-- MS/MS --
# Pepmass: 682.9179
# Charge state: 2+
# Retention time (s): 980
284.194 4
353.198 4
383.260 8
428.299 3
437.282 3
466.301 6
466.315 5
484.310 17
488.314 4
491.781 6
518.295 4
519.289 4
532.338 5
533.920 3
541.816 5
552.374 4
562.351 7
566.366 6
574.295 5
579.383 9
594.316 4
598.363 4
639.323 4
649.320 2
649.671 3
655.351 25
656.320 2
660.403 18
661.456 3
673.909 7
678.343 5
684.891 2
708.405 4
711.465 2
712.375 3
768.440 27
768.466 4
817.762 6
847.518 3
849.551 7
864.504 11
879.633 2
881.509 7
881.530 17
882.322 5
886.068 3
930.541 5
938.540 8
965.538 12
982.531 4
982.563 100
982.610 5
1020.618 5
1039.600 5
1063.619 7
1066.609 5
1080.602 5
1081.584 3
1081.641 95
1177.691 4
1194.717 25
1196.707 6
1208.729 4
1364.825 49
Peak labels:
y4 518.30
y5 +H 655.35
y6 +L 768.44
y7 +L 881.53
y8 +T 982.56
y8++ 491.78
y9 +V 1081.64
y10 +L 1194.72
b2 +[Carbamidomethyl]-IL 284.19
b3 +V 383.26
b4 +T 484.31
y7-NH3 864.50
y8-NH3 965.54
y9-H2O 1063.62
y10-NH3 1177.69
b4-H2O 466.30
b5-H2O 579.38
precursor-H2O++ 673.91
precursor 1364.83
Best match: [Carbamidomethyl]-ILVTLLHTLER (fairly high, 85%)
Modifications: carbamidomethylation on the N-terminus
Molecular formula: C62H109N17O17
Calculated monoisotopic mass: 1363.8187 Da
Precursor mass error: +1.8 ppm
Matched intensity: 67%
Backbone bonds with an ion: 7 of 10

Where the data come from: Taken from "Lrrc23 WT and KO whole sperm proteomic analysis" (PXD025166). This one is from Mus musculus. Sample details: material: sperm; genotype: wild type; extract: urea lysate, trypsin digest. The enzyme used for digestion was trypsin. Run on timsTOF Pro.